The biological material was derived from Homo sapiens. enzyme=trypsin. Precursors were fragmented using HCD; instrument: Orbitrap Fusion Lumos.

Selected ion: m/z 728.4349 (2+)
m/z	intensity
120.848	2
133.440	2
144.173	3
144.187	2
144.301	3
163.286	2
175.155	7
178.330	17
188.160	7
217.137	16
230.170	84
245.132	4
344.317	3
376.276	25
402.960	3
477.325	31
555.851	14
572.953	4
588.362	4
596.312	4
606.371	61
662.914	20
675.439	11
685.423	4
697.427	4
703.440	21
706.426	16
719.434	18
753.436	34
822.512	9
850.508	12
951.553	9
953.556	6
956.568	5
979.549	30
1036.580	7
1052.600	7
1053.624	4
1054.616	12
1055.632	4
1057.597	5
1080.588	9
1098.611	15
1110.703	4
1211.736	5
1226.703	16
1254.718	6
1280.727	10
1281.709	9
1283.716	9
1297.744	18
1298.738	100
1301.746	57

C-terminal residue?
Lysine, written K.

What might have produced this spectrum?
MLTK(tmt)FETK(tmt) (0.99)

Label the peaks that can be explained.
217.137 (a2) | 230.170 (whole tag) | 245.132 (b2) | 376.276 (y1) | 477.325 (y2) | 555.851 (y5²⁺) | 588.362 (y3-H2O) | 606.371 (y3) | 662.914 (y7²⁺) | 675.439 (a4) | 685.423 (b4-H2O) | 703.440 (b4) | 719.434 (parent-H2O²⁺) | 753.436 (y4) | 822.512 (a5) | 850.508 (b5) | 951.553 (a6) | 979.549 (b6) | 1052.600 (a7) | 1080.588 (b7) | 1110.703 (y5) | 1211.736 (y6)

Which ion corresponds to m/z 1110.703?
The annotation at m/z 1110.703 is y5, which stands for the last 5 residues (KFETK), charge 1+.

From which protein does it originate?
Coatomer subunit alpha (COPA, P53621), residues 1 to 8.

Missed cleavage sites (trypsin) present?
The missed-cleavage count is 1, with no cut after K4.

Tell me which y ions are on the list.
y1, y2, y3, y4, y5, y6 and y7.